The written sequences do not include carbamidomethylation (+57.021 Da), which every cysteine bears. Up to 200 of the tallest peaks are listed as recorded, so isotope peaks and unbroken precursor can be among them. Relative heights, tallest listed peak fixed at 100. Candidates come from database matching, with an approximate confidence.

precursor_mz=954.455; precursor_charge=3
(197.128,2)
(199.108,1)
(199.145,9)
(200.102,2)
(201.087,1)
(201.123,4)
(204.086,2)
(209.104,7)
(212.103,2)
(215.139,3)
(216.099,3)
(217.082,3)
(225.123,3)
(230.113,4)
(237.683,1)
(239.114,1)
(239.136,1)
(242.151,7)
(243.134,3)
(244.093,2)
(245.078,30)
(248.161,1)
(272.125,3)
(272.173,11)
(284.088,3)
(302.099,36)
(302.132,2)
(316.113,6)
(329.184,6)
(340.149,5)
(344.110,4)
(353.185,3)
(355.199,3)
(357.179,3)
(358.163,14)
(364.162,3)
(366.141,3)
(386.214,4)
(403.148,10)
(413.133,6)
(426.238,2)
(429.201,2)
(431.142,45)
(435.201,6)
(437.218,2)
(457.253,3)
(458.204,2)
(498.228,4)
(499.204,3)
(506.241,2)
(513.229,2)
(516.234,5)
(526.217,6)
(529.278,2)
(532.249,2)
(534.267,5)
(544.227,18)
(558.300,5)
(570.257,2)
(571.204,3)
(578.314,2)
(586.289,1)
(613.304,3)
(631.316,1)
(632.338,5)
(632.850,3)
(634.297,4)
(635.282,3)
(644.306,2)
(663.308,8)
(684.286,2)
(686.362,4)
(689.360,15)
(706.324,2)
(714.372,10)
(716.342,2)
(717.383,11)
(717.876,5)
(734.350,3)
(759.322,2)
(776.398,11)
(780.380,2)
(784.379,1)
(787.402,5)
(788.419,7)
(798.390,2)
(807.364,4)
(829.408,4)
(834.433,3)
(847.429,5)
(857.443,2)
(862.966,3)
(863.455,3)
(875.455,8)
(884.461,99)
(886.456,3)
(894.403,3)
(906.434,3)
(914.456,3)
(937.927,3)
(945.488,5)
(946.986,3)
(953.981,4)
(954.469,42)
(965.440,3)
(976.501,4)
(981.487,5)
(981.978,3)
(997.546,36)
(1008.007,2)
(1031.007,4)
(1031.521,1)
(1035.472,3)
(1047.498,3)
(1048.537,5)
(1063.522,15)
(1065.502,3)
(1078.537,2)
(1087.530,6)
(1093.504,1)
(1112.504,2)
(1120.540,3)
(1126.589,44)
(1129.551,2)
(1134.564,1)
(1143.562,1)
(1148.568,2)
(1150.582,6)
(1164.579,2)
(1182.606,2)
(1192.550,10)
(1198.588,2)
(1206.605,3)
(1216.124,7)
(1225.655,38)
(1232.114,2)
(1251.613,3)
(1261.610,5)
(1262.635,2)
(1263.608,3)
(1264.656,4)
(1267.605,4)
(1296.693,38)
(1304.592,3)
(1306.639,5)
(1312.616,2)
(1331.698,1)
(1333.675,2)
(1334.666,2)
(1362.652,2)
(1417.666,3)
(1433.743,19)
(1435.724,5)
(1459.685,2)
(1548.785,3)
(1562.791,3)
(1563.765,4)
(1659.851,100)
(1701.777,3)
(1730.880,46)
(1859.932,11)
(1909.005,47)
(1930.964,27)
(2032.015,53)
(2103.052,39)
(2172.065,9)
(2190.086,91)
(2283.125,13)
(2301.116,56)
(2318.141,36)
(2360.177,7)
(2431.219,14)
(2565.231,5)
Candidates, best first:
#1 DADELQSATAEAPEHAVELPTQTANPR (confident, 99%)
Calculated mass: 2860.3475 Da; Share of listed intensity explained: 69%; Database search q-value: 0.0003; Source protein: Uncharacterized protein (SRIMR7_11470, A0ABY3YY54); Location: 23-49; Neutral mass: 2860.343 Da; Residues the ladder does not order: D1-D3, P26-R27
Peak identities: 272.173 y(2), 386.214 y(3), 457.253 y(4), 558.300 y(5), 686.362 y(6), 787.402 y(7), 884.461 y(8), 997.546 y(9), 1126.589 y(10), 1225.655 y(11), 1296.693 y(12), 1433.743 y(13), 717.383 y(13)²⁺, 1562.791 y(14), 1659.851 y(15), 1730.880 y(16), 1859.932 y(17), 1930.964 y(18), 2032.015 y(19), 2103.052 y(20), 2190.086 y(21), 2318.141 y(22), 2431.219 y(23), 1216.124 y(23)²⁺, 302.099 b(3), 431.142 b(4), 544.227 b(5), 759.322 b(7), 1008.007 y(19)-NH3²⁺, 2172.065 y(21)-H2O, 2301.116 y(22)-NH3, 284.088 b(3)-H2O, 413.133 b(4)-H2O, 526.217 b(5)-H2O, 403.148 a(4), 516.234 a(5), 199.108 internal PT, 201.087 internal AE, 209.104 internal HA, 212.103 internal NP, 215.139 internal EL-CO, 216.099 internal QS, 217.082 internal DE-CO, 225.123 internal EL-H2O, 230.113 internal TQ, 242.151 internal LQ, 243.134 internal EL, 245.078 internal DE, 272.125 internal AEA, 316.113 internal ADE, 329.184 internal LQS, 340.149 internal DEL-H2O, 358.163 internal DEL, 364.162 internal PEH, 429.201 internal ADEL, 435.201 internal APEH, 437.218 internal EHAV, 534.267 internal PEHAV, 663.308 internal PEHAVE

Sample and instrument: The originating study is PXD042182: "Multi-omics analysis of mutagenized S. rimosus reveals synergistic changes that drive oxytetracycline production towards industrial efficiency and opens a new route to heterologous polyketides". The sample is from Streptomyces rimosus subsp. rimosus. Sample conditions: material: cells. Protease used: trypsin. MS instrument: Q Exactive HF. Fragment m/z values are singly charged equivalents where a charge could be assigned, and as recorded otherwise.